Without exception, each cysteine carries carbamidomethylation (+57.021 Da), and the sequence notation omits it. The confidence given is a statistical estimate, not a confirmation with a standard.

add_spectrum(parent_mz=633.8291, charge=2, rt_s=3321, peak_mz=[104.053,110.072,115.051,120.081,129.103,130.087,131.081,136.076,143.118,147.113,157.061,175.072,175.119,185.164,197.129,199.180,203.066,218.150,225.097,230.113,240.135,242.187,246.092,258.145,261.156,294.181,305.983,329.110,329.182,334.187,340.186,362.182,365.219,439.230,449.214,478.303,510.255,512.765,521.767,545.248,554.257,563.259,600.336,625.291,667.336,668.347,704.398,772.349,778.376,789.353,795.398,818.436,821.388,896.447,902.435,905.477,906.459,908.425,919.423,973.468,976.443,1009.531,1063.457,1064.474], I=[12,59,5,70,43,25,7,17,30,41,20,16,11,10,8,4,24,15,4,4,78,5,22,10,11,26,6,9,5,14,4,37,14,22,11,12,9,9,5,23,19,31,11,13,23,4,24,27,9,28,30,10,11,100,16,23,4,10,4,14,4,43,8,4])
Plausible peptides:
1. (pyro)-QIHSNPELAFK (prob. 99%)
Mods: cyclisation to pyroglutamate on the N-terminus
Theoretical neutral mass: 1265.6404 Da
Backbone bonds with an ion: 8 of 10
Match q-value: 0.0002
Protein's organism: Clostridioides difficile
Measured neutral mass: 1265.644 Da
Labelled peaks: 147.113 -> y1 | 294.181 -> y2 | 365.219 -> y3 | 478.303 -> y4 | 704.398 -> y6 | 818.436 -> y7 | 905.477 -> y8 | 521.767 -> y9 2+ | 362.182 -> b3 | 449.214 -> b4 | 563.259 -> b5 | 789.353 -> b7 | 902.435 -> b8 | 973.468 -> b9 | 129.103 -> y1-H2O | 130.087 -> y1-NH3 | 512.765 -> y9-H2O 2+ | 545.248 -> b5-H2O | 197.129 -> a2 | 334.187 -> a3 | 225.097 -> int. HS | 340.186 -> int. PEL | 110.072 -> immonium H | 120.081 -> immonium F
Probably mixed in: GTVITQLDTYR, 2+, precursor 633.84. Ions: 175.119 -> y1 | 258.145 -> b3 | 439.230 -> y3 | 554.257 -> y4 | 600.336 -> b6 | 667.336 -> y5 | 795.398 -> y6 | 896.447 -> y7 | 1009.531 -> y8

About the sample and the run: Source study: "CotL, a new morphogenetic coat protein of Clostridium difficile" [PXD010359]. The sample originates from Clostridioides difficile 630. The sample: strain: 630; material: spores; extract: total spore proteins, urea 8 M. Proteins were proteolysed with trypsin. The mass spectrometer used was Q Exactive HF, with HCD as the fragmentation method.